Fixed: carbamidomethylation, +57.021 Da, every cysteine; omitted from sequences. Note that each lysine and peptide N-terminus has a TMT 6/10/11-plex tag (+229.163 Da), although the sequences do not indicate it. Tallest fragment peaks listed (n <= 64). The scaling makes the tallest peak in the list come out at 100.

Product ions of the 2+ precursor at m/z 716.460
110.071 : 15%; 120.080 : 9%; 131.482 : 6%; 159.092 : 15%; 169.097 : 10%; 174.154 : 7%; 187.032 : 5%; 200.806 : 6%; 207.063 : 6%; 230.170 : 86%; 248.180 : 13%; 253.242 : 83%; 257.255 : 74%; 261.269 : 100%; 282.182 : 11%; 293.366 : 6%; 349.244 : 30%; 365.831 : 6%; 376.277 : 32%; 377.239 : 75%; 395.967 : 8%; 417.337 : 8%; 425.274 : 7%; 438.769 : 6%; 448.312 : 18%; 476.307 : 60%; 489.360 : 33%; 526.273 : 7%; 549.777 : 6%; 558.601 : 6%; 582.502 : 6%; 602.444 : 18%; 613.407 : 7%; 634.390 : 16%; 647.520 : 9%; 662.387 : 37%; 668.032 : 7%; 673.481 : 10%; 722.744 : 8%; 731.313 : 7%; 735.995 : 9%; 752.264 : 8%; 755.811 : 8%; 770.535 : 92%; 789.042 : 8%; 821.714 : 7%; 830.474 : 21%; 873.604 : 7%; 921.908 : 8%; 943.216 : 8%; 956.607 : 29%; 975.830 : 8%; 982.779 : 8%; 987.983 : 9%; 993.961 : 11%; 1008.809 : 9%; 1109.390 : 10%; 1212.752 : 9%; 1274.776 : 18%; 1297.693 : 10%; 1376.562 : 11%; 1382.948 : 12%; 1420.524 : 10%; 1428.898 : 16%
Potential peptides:
- FVWPAILK (0.99)
Modifications: only the fixed ones
Calculated monoisotopic mass: 1430.9055 Da
Matched intensity: 49%
Cleavages seen: 7 of 7
Source protein: Erythrocyte membrane protein band 4.1 (MGAL_10B088101, A0A8B6FT17)
Residues: 418-425
Taxon: Mytilus galloprovincialis
Measured neutral mass: 1430.905 Da
Stretches of unproven order: none
Assigned peaks:
- 376.277: y1
- 489.360: y2
- 602.444: y3
- 673.481: y4
- 770.535: y5
- 956.607: y6
- 377.239: b1
- 476.307: b2
- 662.387: b3
- 830.474: b5
- 349.244: a1
- 448.312: a2
- 634.390: a3
- 169.097: int. PA
- 282.182: int. PAI
- 120.080: imm(F)
- 159.092: imm(W)
- 230.170: intact tag

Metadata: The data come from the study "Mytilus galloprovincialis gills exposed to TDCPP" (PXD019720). Sample: Mytilus galloprovincialis. Conditions of this sample: run type: fraction series; material: gills; mixed conditions: control, solvent control (acetone) and TDCPP 10 µg/L at 7 and 28 days; extract: high pH reversed-phase peptide fraction; fraction: fraction 8. Peptides were produced with trypsin as the protease. Acquisition was done on LTQ Orbitrap Elite.